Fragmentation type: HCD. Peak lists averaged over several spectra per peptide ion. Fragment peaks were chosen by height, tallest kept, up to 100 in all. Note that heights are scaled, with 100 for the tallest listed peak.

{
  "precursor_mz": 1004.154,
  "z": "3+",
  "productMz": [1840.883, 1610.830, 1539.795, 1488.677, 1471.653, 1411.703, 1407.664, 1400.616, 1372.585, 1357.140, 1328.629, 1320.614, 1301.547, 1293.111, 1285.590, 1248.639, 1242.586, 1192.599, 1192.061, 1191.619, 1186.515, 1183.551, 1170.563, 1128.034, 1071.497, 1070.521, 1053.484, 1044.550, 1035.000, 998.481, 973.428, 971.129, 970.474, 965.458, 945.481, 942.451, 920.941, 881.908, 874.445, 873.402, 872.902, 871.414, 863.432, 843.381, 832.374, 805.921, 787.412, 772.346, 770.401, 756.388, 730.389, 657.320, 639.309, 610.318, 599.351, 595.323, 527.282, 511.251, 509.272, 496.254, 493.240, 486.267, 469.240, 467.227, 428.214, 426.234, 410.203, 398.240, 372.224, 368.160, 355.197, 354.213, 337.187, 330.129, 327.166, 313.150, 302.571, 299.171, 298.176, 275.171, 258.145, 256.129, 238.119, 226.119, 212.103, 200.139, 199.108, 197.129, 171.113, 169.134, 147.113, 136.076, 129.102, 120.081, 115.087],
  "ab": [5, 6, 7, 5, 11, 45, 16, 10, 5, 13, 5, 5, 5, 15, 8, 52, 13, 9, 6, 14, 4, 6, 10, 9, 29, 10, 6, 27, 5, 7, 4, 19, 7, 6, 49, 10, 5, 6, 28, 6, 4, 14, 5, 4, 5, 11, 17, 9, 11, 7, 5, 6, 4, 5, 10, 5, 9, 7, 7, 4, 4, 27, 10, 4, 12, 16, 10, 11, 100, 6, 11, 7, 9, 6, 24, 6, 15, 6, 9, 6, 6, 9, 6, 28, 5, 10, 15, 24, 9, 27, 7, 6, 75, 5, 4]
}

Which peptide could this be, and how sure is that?
VPTGATTQDAEVDDAKYGFVASGMLNPQK (98%)

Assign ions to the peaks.
- immonium F, 120.081
- y1-H2O, 129.102
- immonium Y, 136.076
- y1, 147.113
- a2, 169.134
- int VA, 171.113
- b2, 197.129
- int PT, 199.108
- int AK, 200.139
- int NP, 212.103
- int PQ, 226.119
- int PTG-H2O, 238.119
- int PTG, 256.129
- y2-NH3, 258.145
- y2, 275.171
- b3, 298.176
- int PTGA, 327.166
- int VDD, 330.129
- b4-H2O, 337.187
- y3-H2O, 354.213
- b4, 355.197
- int YGF, 368.160
- y3, 372.224
- a5, 398.240
- b5, 426.234
- int PTGAT, 428.214
- int YGFV, 467.227
- y4-NH3, 469.240
- y4, 486.267
- int KYGF, 496.254
- b6-H2O, 509.272
- b6, 527.282
- y5, 599.351
- b7-H2O, 610.318
- y6, 730.389
- b8, 756.388
- y14(2+), 770.401
- y7, 787.412
- y15(2+), 805.921
- y16(2+), 863.432
- b9, 871.414
- b17-H2O(2+), 872.902
- b17-NH3(2+), 873.402
- y8, 874.445
- b17(2+), 881.908
- y17(2+), 920.941
- b10, 942.451
- y9, 945.481
- y18(2+), 970.474
- y28(3+), 971.129
- precursor-NH3(3+), 998.481
- y19(2+), 1035.000
- y10, 1044.550
- b11-H2O, 1053.484
- y20(2+), 1070.521
- b11, 1071.497
- y21(2+), 1128.034
- b12, 1170.563
- y22-NH3(2+), 1183.551
- y11, 1191.619
- y22(2+), 1192.061
- y23(2+), 1242.586
- y12, 1248.639
- b13, 1285.590
- y24(2+), 1293.111
- y25(2+), 1328.629
- y26(2+), 1357.140
- b14, 1400.616
- y27(2+), 1407.664
- y13, 1411.703
- b15, 1471.653
- y14, 1539.795
- y15, 1610.830
- y17, 1840.883